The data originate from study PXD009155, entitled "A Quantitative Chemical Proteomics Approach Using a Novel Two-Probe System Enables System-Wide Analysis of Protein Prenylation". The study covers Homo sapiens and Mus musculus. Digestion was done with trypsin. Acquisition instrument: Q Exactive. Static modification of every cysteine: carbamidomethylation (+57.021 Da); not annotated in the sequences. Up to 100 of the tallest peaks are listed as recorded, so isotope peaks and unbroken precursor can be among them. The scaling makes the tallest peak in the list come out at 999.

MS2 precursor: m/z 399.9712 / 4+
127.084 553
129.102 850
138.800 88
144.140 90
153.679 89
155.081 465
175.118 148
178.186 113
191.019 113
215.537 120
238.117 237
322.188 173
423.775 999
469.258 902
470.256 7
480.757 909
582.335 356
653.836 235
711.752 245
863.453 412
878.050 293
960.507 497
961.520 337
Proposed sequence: GPGPTVKPSGHLFFR (confidence 99%)
PTMs: none | Calculated mass: 1595.8572 Da | Explained intensity: 47% | Backbone bonds with an ion: 7 of 14 | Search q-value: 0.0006 | Source protein: BRO1 domain-containing protein BROX (BROX, Q5VW32) | Location: 296-310 | Protein's organism: Homo sapiens | Precursor neutral mass: 1595.856 Da | Order not shown by the fragments: G1-P2, G3-K7, S9-H11
Assigned peaks: [(175.118, "y1"), (322.188, "y2"), (469.258, "y3"), (582.335, "y4"), (863.453, "y7"), (960.507, "y8"), (480.757, "y8++"), (155.081, "b2")]